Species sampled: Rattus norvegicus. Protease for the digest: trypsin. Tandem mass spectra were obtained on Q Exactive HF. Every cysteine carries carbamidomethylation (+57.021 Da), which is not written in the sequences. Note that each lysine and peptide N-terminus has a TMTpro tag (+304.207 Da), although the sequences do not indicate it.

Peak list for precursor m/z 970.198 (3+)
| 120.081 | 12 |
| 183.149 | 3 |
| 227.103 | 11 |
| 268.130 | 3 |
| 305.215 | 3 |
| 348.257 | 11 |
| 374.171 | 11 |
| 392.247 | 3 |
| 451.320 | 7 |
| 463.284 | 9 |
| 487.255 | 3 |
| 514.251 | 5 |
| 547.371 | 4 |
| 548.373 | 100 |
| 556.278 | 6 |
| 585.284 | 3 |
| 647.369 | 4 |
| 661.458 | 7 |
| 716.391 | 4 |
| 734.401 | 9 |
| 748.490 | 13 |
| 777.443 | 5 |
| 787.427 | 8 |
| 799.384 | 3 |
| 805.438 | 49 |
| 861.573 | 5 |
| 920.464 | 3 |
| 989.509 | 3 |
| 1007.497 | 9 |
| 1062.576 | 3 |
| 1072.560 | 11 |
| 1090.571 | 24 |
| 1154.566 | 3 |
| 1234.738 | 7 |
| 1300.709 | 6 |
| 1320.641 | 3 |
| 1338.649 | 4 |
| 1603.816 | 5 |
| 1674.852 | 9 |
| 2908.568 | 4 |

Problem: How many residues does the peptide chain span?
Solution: Its length is 23 residues.

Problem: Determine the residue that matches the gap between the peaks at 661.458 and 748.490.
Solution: A difference of 87.032 is observed; it matches serine (S), residue mass 87.032.

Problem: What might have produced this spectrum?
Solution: SAPSSAPSTPLSTDAPEFLSIPK (confident, 99%)

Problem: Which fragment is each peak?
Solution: 451.32 -> y1, 548.37 -> y2, 661.46 -> y3, 748.49 -> y4, 861.57 -> y5, 1234.74 -> y8, 392.25 -> b1, 463.28 -> b2, 647.37 -> b4, 734.40 -> b5, 805.44 -> b6, 1090.57 -> b9, 1300.71 -> b11, 1603.82 -> b14, 1674.85 -> b15, 716.39 -> b5-H2O, 787.43 -> b6-H2O, 1072.56 -> b9-H2O, 777.44 -> a6, 1062.58 -> a9, 2908.57 -> prec, 227.10 -> int PE, 374.17 -> int PEF, 487.26 -> int PEFL, 514.25 -> int PLSTD, 585.28 -> int PLSTDA, 120.08 -> imm(F), 305.22 -> intact tag

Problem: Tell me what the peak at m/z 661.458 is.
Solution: You are looking at y3 at m/z 661.458, which corresponds to the last 3 residues (IPK), charge 1+.

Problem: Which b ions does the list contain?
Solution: b1, b2, b4, b5, b6, b9, b11, b14 and b15.

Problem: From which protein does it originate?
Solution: Phosphatidylinositol transfer protein, cytoplasmic 1 (Pitpnc1, A0A8I6A182), residues 270 to 292 (other genes whose proteins hold it: 1).

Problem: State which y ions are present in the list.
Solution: y1, y2, y3, y4, y5 and y8.